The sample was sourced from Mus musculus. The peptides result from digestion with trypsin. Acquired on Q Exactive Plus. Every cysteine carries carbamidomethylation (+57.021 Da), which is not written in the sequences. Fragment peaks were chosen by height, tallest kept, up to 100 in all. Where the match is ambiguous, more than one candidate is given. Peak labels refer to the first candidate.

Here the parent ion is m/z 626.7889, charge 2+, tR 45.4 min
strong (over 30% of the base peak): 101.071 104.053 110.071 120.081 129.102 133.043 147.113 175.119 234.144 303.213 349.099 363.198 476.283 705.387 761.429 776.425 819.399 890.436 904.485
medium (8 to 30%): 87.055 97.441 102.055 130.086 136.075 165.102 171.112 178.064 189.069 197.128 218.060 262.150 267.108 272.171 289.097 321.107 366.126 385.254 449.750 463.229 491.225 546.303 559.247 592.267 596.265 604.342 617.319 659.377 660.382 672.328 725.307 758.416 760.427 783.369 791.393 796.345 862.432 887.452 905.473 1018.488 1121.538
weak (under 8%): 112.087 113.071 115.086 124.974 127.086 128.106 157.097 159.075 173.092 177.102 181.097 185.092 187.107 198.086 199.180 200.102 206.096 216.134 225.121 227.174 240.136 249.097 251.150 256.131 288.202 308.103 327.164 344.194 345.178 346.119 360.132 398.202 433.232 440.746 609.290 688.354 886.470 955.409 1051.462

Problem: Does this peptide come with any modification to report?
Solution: Nope.

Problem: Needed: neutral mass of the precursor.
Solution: Taking the proton mass 1.00728 off the m/z and then multiplying by 2 gives 1251.563 Da.

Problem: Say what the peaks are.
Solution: 101.071 (imm. Q); 104.053 (imm. M); 112.087 (imm. R-NH3); 133.043 (imm. C(cam)); 175.119 (y1); 189.069 (b2); 262.150 (y2); 321.107 (a3); 344.194 (y6-H2O^2+); 346.119 (internal GCQ); 349.099 (b3); 360.132 (internal CQA); 363.198 (y3); 476.283 (y4); 604.342 (y5); 705.387 (y6); 758.416 (y7-H2O); 776.425 (y7); 886.470 (y8-H2O); 887.452 (y8-NH3); 904.485 (y8); 1121.538 (y10)

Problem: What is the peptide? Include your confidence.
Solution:
* MGCQATQLTSR: very likely

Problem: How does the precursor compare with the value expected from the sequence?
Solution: Calculated m/z: 626.7923; error: -5.4 ppm.